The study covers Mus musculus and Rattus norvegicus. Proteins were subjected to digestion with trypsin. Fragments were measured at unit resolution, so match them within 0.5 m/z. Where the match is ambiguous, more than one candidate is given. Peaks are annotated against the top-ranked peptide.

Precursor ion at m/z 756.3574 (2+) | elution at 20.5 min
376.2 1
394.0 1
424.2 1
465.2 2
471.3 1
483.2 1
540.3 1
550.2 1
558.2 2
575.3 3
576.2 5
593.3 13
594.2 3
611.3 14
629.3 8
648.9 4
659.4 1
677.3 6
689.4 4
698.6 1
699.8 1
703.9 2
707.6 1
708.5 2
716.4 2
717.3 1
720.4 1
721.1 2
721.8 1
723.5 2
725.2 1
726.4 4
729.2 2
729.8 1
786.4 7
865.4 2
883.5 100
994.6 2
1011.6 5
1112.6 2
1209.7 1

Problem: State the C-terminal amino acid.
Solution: The residue is arginine (R).

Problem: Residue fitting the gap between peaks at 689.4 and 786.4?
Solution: With a residue mass of 97.1, proline (P) matches the gap of 97.0.

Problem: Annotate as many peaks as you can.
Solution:
689.4,y7
786.4,y8 +P
883.5,y9 +P
1011.6,y10 +Q
648.9,y13²⁺ +PST
677.3,y14²⁺ +G
629.3,b7
726.4,b8 +P
575.3,y6-NH3
994.6,y10-NH3
611.3,b7-H2O
708.5,b8-H2O

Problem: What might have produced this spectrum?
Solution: ASGPSTQPPPSSDGAR 0.99

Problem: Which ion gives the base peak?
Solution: m/z 883.5 is due to y9, that is, the last 9 residues (PPPSSDGAR), charge 1+.